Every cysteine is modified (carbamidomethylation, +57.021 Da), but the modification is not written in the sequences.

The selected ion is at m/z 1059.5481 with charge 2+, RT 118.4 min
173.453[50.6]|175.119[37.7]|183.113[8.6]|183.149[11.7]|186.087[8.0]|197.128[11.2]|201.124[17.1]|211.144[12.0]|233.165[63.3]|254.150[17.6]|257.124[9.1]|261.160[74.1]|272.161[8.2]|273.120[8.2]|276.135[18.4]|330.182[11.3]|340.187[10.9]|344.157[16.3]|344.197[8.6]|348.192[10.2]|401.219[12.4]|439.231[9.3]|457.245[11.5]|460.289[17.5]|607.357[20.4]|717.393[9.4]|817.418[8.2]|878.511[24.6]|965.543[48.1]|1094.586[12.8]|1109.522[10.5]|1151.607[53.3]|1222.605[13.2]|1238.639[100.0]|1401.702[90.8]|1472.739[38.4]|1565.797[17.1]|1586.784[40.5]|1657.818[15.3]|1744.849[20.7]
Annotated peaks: y1 +R at 175.119; y4 +SVV at 460.289; y5 +F at 607.357; y8 +GTI at 878.511; y9 +S at 965.543; y10 +E at 1094.586; y11 +G at 1151.607; y12 +S at 1238.639; y13 +Y at 1401.702; y14 +A at 1472.739; y15 +N at 1586.784; y16 +A at 1657.818; y17 +S at 1744.849; b2 +LF at 261.160; b7 at 717.393; a2 at 233.165; IS-H2O internal at 183.113; AN internal at 186.087; IS internal at 201.124; ISA-H2O internal at 254.150; ANA internal at 257.124; ISA internal at 272.161; SAN internal at 273.120; FIS-H2O internal at 330.182; SANA internal at 344.157; FIS internal at 348.192
Sequence: LFISANAYSGESGTIFSVVR, secure
Modified residues: none | Molecular formula: C96H148N24O30 | Monoisotopic mass: 2117.0793 Da | Error: +1.1 ppm | Cleavages seen: 14 of 19 | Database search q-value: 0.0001 | Source protein: UDP-N-acetylglucosamine 4,6-dehydratase (pseB, D5RFG3) | Protein positions: 152-171

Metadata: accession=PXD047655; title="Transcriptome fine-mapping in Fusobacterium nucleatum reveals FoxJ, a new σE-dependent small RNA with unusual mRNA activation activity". The sample analysed here came from Fusobacterium nucleatum subsp. nucleatum ATCC 23726. Sample details: strain: ATCC 23726; material: cells; genome: NZ_CP028109.1. The digesting enzyme was trypsin. The instrument was Orbitrap Fusion, and the fragmentation method was HCD.